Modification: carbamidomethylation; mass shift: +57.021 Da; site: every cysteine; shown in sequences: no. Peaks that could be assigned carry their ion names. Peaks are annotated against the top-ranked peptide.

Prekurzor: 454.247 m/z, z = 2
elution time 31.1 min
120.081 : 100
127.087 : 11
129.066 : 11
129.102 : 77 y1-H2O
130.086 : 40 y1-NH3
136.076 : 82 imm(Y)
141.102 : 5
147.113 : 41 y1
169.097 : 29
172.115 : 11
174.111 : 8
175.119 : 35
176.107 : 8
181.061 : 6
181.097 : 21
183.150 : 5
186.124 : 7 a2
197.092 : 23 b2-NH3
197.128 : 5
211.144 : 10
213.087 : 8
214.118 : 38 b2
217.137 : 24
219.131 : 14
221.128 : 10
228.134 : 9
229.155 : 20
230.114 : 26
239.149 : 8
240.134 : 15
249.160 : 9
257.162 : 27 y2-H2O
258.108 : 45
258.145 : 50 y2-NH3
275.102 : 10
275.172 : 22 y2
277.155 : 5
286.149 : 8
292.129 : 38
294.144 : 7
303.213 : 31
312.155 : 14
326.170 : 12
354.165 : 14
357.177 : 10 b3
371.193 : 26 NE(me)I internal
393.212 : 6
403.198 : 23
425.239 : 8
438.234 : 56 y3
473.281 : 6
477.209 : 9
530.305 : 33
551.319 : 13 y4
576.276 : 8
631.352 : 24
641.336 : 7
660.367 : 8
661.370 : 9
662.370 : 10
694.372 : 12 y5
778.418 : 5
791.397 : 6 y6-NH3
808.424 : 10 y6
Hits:
1. VNE(me)IYQK (good, 90%)
Molecular formula: C41H66N10O13
Theoretical neutral mass: 906.4811 Da
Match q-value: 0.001
Source protein: Membrane lipoprotein TmpC, putative (TDE_1950, Q73LB5)
Protein positions: 334-340
Species: Treponema denticola
Precursor neutral mass: 906.479 Da
Order taken from the database: none

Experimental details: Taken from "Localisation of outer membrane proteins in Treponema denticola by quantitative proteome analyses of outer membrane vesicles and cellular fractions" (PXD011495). Organism(s): Treponema denticola ATCC 35405. Conditions of this sample: strain: ATCC 35405. The peptides result from digestion with trypsin. Recorded on Q Exactive.